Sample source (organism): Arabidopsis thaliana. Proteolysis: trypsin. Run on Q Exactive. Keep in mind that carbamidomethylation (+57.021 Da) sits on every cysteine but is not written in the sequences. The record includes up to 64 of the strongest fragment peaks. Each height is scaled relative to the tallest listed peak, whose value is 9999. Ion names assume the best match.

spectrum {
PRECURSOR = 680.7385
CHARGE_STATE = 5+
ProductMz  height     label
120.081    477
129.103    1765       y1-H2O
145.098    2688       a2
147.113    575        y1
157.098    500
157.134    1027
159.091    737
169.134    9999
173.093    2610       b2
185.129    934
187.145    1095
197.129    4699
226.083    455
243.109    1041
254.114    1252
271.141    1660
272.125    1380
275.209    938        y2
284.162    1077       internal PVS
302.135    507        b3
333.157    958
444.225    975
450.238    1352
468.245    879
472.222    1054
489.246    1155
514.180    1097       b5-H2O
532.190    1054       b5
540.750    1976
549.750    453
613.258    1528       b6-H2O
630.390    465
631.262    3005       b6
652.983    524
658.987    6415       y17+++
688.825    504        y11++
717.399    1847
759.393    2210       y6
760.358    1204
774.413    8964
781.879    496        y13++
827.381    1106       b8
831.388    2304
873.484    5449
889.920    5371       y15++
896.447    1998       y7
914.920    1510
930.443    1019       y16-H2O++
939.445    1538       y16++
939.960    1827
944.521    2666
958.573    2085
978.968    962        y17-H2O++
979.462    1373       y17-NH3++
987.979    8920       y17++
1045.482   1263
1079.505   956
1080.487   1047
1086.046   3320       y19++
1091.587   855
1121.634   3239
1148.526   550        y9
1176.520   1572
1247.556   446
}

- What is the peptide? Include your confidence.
  1. TAEDDVPVSTTIPVPVSESVVEHDHPEEEKK | confident

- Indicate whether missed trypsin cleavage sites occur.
  After K30; 1 in total.

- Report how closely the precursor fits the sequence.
  The calculated m/z comes out at 680.7346, for an error of +5.8 ppm.